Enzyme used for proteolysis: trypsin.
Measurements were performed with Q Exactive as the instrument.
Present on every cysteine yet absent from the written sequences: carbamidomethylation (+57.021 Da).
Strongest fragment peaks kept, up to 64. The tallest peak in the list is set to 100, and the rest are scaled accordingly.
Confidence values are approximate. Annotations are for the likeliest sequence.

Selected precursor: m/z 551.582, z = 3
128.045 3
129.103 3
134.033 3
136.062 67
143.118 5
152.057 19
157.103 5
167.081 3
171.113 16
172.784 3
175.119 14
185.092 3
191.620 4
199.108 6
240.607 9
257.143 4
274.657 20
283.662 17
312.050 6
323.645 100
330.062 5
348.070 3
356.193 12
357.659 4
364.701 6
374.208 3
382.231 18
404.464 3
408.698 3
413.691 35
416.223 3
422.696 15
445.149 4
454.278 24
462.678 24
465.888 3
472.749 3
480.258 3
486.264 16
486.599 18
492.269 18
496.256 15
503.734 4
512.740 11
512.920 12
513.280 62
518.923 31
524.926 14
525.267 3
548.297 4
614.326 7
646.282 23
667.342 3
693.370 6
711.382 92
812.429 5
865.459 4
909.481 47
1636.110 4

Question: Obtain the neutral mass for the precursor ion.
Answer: 1651.724 Da. Working: subtract the proton mass 1.00728 from the m/z, then multiply by 3.

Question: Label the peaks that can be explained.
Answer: 175.119 y1 +R; 416.223 y4 +GPS; 513.280 y5 +P; 257.143 y5²⁺; 614.326 y6 +T; 711.382 y7 +P; 356.193 y7²⁺; 812.429 y8 +T; 909.481 y9 +P; 240.607 b3²⁺ +RRS(ph); 496.256 y5-NH3; 693.370 y7-H2O; 382.231 b3-H3PO4; 191.620 b3-H3PO4²⁺; 646.282 b5-H3PO4; 323.645 b5-H3PO4²⁺; 422.696 b7-H3PO4²⁺; 462.678 b7-H2O²⁺; 518.923 parent-H3PO4³⁺; 167.081 internal-PS-H2O; 171.113 internal-PT-CO; 185.092 internal-PS; 199.108 internal-PT

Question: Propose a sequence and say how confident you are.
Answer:
#1 RRS(ph)PS(ph)PTPTPGPSR, 99%

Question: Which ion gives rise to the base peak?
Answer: That peak, m/z 323.645, is b5-H3PO4²⁺: the first 5 residues (RRSPS), charge 2+ after loss of phosphoric acid.

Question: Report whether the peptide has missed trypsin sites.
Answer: The count is 2, after R1 and R2.

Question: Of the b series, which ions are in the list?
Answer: b3.

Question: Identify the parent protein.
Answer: Histone H3-like centromeric protein A (CENPA, P49450), residues 15 to 28.